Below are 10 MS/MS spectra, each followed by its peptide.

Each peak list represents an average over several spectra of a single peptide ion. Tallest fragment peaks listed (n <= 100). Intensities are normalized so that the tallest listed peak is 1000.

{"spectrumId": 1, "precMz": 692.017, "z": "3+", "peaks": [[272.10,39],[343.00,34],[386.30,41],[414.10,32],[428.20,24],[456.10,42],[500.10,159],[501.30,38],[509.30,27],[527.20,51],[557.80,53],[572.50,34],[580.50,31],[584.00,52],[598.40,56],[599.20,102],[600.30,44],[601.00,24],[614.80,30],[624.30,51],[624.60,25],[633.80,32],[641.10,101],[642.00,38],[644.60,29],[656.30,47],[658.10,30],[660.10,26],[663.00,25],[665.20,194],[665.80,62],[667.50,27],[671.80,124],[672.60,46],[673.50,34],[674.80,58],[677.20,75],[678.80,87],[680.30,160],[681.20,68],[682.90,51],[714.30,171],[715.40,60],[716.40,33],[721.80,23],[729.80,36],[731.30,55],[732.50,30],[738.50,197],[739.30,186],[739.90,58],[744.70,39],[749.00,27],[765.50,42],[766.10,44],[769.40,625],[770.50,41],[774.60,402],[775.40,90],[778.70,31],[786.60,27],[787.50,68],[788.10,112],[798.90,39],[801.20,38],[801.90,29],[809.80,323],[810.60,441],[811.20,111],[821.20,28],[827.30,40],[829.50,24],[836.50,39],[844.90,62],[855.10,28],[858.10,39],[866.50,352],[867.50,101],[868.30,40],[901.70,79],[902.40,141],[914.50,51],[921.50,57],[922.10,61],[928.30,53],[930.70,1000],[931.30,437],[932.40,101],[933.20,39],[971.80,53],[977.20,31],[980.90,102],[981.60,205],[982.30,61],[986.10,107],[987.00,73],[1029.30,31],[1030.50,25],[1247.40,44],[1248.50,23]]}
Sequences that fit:
#1 ITGALAAFYHDSLDVNNPR - 99%
Protein match: Citrate synthase (gltA, P0ABH7); Species: Escherichia coli; Order taken from the database: G3-A4, Y9-D11, N16-R19
Peak annotations:
- 500.10: y4
- 599.20: y5
- 714.30: y6
- 827.30: y7
- 914.50: y8
- 665.20: y11++
- 774.60: y13++
- 809.80: y14++
- 866.50: y15++
- 930.70: y17++
- 980.90: y18++
- 343.00: b4
- 456.10: b5
- 527.20: b6
- 598.40: b7
- 1247.40: b12
- 738.50: b14++
- 788.10: b15++
- 671.80: b13-H2O++
- 902.40: y16++ or b17++
- 501.30: y4 M+1
- 600.30: y5 M+1
- 715.40: y6 M+1
- 1248.50: b12 M+1

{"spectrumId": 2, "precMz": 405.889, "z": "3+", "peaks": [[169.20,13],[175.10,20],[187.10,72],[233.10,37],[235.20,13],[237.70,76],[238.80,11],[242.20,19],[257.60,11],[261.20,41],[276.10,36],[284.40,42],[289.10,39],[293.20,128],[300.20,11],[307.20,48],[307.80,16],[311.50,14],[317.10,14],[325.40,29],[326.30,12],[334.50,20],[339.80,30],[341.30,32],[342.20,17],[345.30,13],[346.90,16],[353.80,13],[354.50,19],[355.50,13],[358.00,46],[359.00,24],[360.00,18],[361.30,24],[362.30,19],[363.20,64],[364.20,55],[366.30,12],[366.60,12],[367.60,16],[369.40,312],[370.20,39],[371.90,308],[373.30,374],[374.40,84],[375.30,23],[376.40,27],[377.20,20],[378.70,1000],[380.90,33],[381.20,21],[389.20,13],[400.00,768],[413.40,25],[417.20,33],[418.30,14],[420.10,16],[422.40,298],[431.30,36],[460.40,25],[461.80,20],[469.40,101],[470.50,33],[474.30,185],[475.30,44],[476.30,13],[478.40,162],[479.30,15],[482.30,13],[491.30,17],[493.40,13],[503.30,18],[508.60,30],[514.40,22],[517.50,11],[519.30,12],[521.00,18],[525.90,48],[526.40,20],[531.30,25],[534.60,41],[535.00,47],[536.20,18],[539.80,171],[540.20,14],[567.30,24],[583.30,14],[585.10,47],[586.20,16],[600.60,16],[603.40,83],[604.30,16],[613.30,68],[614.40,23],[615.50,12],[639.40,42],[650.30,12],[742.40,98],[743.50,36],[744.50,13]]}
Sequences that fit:
#1 M(ox)LRPVETPTR - 99%
Protein match: Beta-glucuronidase (uidA, P05804); Species: Escherichia coli; Order taken from the database: M1-L2, T9-R10
Peak annotations:
- 276.10: y2
- 373.30: y3
- 474.30: y4
- 603.40: y5
- 478.40: y8++
- 261.20: b2
- 417.20: b3
- 514.40: b4
- 613.30: b5
- 742.40: b6
- 371.90: b6++
- 422.40: b7++
- 293.20: y5-H2O++
- 469.40: y8-H2O++
- 374.40: y3 M+1
- 475.30: y4 M+1
- 604.30: y5 M+1
- 614.40: b5 M+1
- 743.50: b6 M+1

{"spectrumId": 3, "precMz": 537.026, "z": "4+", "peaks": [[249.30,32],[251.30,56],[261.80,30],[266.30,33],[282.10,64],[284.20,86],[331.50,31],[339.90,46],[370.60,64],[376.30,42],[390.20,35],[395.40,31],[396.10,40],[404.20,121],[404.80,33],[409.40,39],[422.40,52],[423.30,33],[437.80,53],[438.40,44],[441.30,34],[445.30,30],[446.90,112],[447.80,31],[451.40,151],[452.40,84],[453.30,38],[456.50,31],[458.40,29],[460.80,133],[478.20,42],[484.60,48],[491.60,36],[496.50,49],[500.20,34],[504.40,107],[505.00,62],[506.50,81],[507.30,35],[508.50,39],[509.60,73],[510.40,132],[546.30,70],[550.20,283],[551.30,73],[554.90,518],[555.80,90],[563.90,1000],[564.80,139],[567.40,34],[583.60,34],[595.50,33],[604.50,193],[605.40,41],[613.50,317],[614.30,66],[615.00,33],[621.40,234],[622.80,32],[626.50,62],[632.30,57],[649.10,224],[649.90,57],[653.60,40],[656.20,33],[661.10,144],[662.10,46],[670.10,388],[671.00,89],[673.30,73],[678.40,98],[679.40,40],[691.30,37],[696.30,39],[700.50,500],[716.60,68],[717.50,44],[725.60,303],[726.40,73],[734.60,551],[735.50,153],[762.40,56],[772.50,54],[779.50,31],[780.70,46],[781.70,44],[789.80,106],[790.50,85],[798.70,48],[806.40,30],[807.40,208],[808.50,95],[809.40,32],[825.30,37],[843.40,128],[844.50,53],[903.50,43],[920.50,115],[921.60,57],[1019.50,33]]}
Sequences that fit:
#1 LHEAVQEIVPHLNEHDHK - 99%
Protein match: Uncharacterized protein YdhS (ydhS, P77148); Species: Escherichia coli; Order taken from the database: L1-Q6, P10-D16, H17-K18
Peak annotations:
- 284.20: y2
- 563.90: y9++
- 613.50: y10++
- 670.10: y11++
- 734.60: y12++
- 678.40: b6
- 807.40: b7
- 404.20: b7++
- 920.50: b8
- 460.80: b8++
- 1019.50: b9
- 510.40: b9++
- 621.40: b16+++
- 554.90: y9-H2O++
- 604.50: y10-H2O++
- 725.60: y12-H2O++
- 903.50: b8-NH3
- 446.90: y7++ or y11+++
- 679.40: b6 M+1
- 808.50: b7 M+1
- 921.60: b8 M+1

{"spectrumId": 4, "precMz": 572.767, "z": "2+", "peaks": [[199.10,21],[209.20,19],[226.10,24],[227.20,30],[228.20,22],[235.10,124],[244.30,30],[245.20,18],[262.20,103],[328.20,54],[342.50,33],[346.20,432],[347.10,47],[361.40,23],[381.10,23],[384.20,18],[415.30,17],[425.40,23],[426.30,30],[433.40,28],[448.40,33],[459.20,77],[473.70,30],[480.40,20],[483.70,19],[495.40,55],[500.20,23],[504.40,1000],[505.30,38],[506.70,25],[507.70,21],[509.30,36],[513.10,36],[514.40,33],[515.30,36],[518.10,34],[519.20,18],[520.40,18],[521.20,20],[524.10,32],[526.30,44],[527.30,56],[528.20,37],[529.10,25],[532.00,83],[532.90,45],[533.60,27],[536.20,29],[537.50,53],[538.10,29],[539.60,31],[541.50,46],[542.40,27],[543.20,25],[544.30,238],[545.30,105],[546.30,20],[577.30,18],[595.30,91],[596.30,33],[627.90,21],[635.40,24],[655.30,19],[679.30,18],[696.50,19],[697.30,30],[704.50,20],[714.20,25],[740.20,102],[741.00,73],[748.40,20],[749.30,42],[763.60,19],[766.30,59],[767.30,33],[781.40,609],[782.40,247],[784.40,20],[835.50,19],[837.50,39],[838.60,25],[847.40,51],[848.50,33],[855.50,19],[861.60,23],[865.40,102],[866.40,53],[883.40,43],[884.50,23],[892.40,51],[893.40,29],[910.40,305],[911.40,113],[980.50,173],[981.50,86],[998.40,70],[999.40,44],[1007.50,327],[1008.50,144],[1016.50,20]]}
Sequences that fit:
#1 HPEGEFSVDK - 99%
Protein match: Protein YdhQ (ydhQ, P77552); Species: Escherichia coli; Order taken from the database: G4-E5, S7-V8
Peak annotations:
- 262.20: y2
- 595.30: y5
- 781.40: y7
- 910.40: y8
- 1007.50: y9
- 504.40: y9++
- 235.10: b2
- 697.30: b6
- 883.40: b8
- 998.40: b9
- 892.40: y8-H2O
- 346.20: b3-H2O
- 679.30: b6-H2O
- 766.30: b7-H2O
- 865.40: b8-H2O
- 980.50: b9-H2O
- 596.30: y5 M+1
- 767.30: b7-H2O M+1
- 782.40: y7 M+1
- 866.40: b8-H2O M+1
- 884.50: b8 M+1
- 911.40: y8 M+1
- 981.50: b9-H2O M+1
- 999.40: b9 M+1
- 1008.50: y9 M+1

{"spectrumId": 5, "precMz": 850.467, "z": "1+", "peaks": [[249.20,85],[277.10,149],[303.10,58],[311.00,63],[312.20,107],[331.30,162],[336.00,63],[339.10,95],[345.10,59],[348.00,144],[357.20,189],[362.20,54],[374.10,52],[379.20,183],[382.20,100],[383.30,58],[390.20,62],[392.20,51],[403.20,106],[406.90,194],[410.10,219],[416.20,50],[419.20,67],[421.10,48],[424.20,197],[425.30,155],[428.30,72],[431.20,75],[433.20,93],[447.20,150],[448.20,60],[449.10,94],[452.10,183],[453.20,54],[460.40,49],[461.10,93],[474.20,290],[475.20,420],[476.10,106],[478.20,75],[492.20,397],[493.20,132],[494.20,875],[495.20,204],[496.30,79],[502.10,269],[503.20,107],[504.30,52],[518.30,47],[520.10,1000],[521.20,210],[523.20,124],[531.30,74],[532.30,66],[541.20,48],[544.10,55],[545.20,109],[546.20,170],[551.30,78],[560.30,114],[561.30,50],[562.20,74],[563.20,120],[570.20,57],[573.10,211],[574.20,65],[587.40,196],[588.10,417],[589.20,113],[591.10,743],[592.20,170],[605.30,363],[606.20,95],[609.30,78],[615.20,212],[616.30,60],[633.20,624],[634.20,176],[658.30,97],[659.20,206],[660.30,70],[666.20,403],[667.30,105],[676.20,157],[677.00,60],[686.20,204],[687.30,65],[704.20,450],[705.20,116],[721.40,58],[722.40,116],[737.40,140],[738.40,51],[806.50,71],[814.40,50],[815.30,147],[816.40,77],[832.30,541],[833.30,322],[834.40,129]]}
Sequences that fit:
#1 IAGDYIAK - 99%
Protein match: Ribose import binding protein RbsB (rbsB, P02925); Species: Escherichia coli; Order taken from the database: I1-A2, G3-D4
Peak annotations:
- 494.20: y4
- 666.20: y6
- 520.10: b5
- 633.20: b6
- 704.20: b7
- 339.10: b4-H2O
- 502.10: b5-H2O
- 615.20: b6-H2O
- 686.20: b7-H2O
- 492.20: a5
- 605.30: a6
- 832.30: prec-H2O
- 495.20: y4 M+1
- 503.20: b5-H2O M+1
- 521.20: b5 M+1
- 616.30: b6-H2O M+1
- 634.20: b6 M+1
- 667.30: y6 M+1
- 687.30: b7-H2O M+1
- 705.20: b7 M+1

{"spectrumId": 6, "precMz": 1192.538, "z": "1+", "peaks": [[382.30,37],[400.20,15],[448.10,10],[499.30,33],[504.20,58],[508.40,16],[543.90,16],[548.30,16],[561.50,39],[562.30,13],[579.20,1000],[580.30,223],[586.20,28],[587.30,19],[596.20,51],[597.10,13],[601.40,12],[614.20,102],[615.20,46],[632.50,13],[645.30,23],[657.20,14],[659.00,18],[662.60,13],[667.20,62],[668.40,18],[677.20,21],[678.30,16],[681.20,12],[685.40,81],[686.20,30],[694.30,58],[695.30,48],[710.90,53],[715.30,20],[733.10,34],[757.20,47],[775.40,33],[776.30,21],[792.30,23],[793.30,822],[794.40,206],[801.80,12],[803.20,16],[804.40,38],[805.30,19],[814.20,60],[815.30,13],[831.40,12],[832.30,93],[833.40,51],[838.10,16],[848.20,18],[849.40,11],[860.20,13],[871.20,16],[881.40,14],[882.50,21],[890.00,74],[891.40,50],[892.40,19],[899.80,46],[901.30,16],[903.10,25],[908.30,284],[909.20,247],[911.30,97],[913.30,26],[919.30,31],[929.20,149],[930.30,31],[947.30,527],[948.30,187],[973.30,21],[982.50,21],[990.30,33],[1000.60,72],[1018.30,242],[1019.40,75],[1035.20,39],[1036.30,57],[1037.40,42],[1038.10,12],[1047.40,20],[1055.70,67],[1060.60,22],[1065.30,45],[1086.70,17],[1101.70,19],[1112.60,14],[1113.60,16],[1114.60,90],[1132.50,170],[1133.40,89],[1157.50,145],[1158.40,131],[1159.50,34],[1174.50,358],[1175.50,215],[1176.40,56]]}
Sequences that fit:
#1 HFDVDAFDAR - 99%
Protein match: Peptidase T (pepT, P29745); Species: Escherichia coli; Order taken from the database: H1-F2, V4-D5, A6-F7
Peak annotations:
- 579.20: y5
- 793.30: y7
- 908.30: y8
- 614.20: b5
- 832.30: b7
- 947.30: b8
- 1018.30: b9
- 596.20: b5-H2O
- 667.20: b6-H2O
- 929.20: b8-H2O
- 1174.50: prec-H2O
- 580.30: y5 M+1
- 597.10: b5-H2O M+1
- 615.20: b5 M+1
- 794.40: y7 M+1
- 833.40: b7 M+1
- 930.30: b8-H2O M+1
- 948.30: b8 M+1
- 1019.40: b9 M+1

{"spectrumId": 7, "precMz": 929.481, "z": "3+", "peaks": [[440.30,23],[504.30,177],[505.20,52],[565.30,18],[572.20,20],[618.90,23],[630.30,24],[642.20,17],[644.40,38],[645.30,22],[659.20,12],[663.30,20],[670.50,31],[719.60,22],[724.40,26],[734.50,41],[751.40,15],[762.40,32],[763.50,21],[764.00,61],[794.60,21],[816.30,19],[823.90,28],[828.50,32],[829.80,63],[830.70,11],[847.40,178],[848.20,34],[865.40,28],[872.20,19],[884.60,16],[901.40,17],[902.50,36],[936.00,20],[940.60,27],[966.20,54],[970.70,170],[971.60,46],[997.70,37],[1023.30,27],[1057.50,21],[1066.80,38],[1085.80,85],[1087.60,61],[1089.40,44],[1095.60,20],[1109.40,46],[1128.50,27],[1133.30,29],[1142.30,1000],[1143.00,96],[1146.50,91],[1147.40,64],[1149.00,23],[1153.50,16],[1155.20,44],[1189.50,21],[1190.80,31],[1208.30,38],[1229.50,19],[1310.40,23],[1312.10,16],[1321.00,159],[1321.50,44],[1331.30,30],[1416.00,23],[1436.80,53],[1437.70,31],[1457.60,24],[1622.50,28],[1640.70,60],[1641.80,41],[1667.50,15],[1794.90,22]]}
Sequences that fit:
#1 LAQEYEIPLAQTVAIGDGANDLPM(ox)IK - 90%
Protein match: Phosphoserine phosphatase (serB, P0AGB0); Species: Escherichia coli; Order taken from the database: L1-E6, P8-L9, Q11-A14, D17-D21, M24-I25
Peak annotations:
- 504.30: y4
- 1089.40: y10
- 1146.50: y11
- 630.30: y12++
- 829.80: y16++
- 865.40: y17++
- 970.70: y19++
- 734.50: b6
- 847.40: b7
- 1057.50: b9
- 1085.80: b21++
- 1142.30: b22++
- 1190.80: b23++
- 1321.00: b25++
- 828.50: y7-H2O
- 1794.90: b17-H2O
- 505.20: y4 M+1
- 1147.40: y11 M+1

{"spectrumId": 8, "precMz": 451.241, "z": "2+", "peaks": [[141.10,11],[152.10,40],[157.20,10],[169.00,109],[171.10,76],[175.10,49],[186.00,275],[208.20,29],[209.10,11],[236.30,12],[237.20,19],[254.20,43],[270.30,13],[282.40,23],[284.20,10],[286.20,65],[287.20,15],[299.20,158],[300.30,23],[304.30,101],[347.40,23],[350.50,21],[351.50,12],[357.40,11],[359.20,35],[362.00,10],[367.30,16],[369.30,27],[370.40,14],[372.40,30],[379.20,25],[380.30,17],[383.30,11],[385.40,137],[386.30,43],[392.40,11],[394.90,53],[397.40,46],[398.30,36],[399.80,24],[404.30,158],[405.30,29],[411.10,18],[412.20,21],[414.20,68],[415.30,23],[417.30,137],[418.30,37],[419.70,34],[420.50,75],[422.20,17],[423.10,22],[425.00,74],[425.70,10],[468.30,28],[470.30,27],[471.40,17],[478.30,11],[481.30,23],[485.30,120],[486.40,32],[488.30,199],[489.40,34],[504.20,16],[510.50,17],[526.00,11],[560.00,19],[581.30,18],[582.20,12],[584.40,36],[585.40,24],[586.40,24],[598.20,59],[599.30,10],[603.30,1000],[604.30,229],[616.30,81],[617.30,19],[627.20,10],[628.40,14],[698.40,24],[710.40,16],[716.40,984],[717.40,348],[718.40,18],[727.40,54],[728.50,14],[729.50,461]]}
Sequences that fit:
#1 GQIDALER - 99%
Protein match: Transcriptional repressor FrmR (frmR, P0AAP3); Species: Escherichia coli; Order taken from the database: G1-Q2
Peak annotations:
- 175.10: y1
- 304.30: y2
- 417.30: y3
- 488.30: y4
- 603.30: y5
- 716.40: y6
- 186.00: b2
- 299.20: b3
- 414.20: b4
- 485.30: b5
- 727.40: b7
- 286.20: y2-H2O
- 470.30: y4-H2O
- 698.40: y6-H2O
- 169.00: b2-NH3
- 468.30: b5-NH3
- 415.30: b4 M+1
- 418.30: y3 M+1
- 486.40: b5 M+1
- 489.40: y4 M+1
- 604.30: y5 M+1
- 717.40: y6 M+1
- 728.50: b7 M+1

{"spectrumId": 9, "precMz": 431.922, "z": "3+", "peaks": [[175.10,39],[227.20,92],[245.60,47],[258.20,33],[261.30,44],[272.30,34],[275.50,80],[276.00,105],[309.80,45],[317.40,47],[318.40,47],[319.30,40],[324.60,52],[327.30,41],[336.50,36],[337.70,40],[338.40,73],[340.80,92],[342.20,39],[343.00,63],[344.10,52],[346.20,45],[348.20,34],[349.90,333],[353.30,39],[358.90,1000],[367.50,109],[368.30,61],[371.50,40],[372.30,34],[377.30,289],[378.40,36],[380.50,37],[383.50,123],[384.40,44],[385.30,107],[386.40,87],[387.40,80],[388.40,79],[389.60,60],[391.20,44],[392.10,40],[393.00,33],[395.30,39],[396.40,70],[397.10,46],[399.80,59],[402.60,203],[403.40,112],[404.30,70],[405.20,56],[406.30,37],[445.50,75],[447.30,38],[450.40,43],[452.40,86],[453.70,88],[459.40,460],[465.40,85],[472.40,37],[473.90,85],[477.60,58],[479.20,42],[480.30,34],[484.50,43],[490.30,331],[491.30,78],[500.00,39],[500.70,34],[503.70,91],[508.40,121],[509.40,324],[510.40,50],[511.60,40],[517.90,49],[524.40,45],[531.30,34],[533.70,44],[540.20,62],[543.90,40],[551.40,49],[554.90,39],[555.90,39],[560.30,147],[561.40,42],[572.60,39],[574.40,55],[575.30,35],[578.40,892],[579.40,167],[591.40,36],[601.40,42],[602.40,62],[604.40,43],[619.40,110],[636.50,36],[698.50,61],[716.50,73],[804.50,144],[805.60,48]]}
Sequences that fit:
#1 LHTLLPELTTR - 99%
Protein match: Uncharacterized sugar kinase YegV (yegV, P76419); Species: Escherichia coli; Order taken from the database: L1-L4
Peak annotations:
- 175.10: y1
- 377.30: y3
- 490.30: y4
- 619.40: y5
- 716.50: y6
- 358.90: y6++
- 465.40: b4
- 578.40: b5
- 804.50: b7
- 402.60: b7++
- 459.40: b8++
- 349.90: y6-H2O++
- 560.30: b10++ or b5-H2O
- 378.40: y3 M+1
- 491.30: y4 M+1
- 579.40: b5 M+1
- 805.60: b7 M+1

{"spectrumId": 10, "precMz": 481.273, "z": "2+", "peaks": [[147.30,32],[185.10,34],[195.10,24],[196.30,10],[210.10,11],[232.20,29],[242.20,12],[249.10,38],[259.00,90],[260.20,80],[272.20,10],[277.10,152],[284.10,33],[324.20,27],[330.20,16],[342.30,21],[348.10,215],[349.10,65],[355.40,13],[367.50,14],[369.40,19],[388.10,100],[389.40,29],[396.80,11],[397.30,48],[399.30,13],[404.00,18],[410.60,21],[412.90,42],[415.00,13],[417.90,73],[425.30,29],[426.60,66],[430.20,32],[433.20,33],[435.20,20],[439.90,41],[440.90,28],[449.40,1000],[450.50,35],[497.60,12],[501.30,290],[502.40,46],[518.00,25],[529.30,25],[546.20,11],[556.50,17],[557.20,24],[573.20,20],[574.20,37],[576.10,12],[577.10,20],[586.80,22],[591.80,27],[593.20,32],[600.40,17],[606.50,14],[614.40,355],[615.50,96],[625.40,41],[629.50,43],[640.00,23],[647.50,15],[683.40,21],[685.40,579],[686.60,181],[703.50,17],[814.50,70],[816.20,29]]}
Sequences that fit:
#1 M(ox)EALLQLK - 99%
Protein match: Ribose import ATP-binding protein RbsA (rbsA, P04983); Species: Escherichia coli; Order taken from the database: L7-K8
Peak annotations:
- 260.20: y2
- 388.10: y3
- 501.30: y4
- 614.40: y5
- 685.40: y6
- 814.50: y7
- 277.10: b2
- 348.10: b3
- 574.20: b5
- 259.00: b2-H2O
- 249.10: a2
- 433.20: a4
- 502.40: y4 M+1
- 615.50: y5 M+1
- 686.60: y6 M+1

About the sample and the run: Sampled organism(s): Escherichia coli. The fragments were produced by CID. Fragment tolerance: 0.5 m/z.